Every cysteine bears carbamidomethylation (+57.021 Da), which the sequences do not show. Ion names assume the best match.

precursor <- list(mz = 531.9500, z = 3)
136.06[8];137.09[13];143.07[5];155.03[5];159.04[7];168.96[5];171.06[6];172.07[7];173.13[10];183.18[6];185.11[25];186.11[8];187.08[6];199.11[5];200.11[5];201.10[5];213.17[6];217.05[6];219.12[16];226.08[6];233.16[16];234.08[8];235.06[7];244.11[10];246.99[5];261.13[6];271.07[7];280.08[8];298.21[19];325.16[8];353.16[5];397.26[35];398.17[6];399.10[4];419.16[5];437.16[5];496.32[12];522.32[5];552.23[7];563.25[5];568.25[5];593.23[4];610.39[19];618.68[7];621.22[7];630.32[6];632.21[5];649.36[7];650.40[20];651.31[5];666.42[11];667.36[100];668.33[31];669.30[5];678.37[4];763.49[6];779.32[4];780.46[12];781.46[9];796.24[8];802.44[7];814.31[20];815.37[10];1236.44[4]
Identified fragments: y6 667.36, y3 397.26, y6 isotope 668.33, y1 185.11, y6-17 650.40, b7 814.31, y5 610.39, y2 298.21, b4^2+ 219.12, y4 496.32, y7 780.46, b7 isotope 815.37, b5 552.23, y7-17 763.49, y3 isotope 398.17, b3^2+ 155.03, b4 437.16, b4-18 419.16, y6-17 isotope 651.31, y3^2+ 199.11
Ranking: {"DK(+8.01)GQDDFLGNVVLR(+10.01)": "near certain, 98%"}
Modifications: a heavy SILAC label on K2 and a heavy SILAC label on R14
Formula: C56[13C]12H110N14[15N]6O23
Calculated mass: 1592.8277 Da
Precursor mass error: +0.3 ppm
Bonds covered: 10 of 13
Protein: Protein unc-13 homolog D (UNC13D, Q70J99)
Residues: 236-249
Protein's organism: Homo sapiens
Neutral mass: 1592.828 Da
Residues the ladder does not order: D1-G3, D6-F7

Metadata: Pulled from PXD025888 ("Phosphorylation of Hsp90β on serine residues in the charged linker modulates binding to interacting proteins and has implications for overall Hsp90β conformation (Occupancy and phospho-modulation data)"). The biological source of the sample is Homo sapiens. The data come from Orbitrap Fusion. Fragment tolerance: 0.5 m/z.